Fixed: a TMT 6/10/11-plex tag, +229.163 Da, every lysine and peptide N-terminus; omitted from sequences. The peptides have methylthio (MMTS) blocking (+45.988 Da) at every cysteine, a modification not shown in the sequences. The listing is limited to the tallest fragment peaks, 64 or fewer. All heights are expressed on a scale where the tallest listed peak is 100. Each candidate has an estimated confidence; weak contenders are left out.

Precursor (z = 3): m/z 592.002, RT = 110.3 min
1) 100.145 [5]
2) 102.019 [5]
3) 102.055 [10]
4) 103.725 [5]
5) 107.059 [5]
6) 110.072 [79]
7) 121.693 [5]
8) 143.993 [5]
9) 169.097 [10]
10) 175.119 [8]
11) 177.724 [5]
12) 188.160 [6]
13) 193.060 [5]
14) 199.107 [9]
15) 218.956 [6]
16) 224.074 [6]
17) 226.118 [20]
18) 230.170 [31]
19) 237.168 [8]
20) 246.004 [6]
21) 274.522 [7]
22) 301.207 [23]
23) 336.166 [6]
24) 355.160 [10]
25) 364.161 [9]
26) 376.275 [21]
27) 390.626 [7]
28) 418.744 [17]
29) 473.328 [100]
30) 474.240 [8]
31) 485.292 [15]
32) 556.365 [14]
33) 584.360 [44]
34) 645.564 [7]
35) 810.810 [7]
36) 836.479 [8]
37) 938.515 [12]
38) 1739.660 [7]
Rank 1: APSVPAGEPEHPK (confidence 0.99)
Modified residues: only the fixed ones
Calculated mass: 1772.9827 Da
Share of listed intensity explained: 77%
Bonds covered: 6 of 12
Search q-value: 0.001
Protein match: Adenylate kinase 2, mitochondrial (AK2, A0A5F9DRD9)
Residues: 2-14
Peak assignments: 102.055 -> imm(E), 110.072 -> imm(H), 169.097 -> int. PA, 226.118 -> int. PAG, 230.170 -> tag ion, 237.168 -> y2(2+), 301.207 -> b1, 355.160 -> int. PAGE, 364.161 -> int. PEH, 376.275 -> y1, 418.744 -> y5(2+), 473.328 -> y2, 485.292 -> b3, 556.365 -> a4, 584.360 -> b4, 836.479 -> y5, 938.515 -> b8

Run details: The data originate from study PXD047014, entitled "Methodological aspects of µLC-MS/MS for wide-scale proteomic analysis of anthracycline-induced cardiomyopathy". Organism: Oryctolagus cuniculus. The digest was prepared with trypsin. Acquired on Q Exactive with HCD.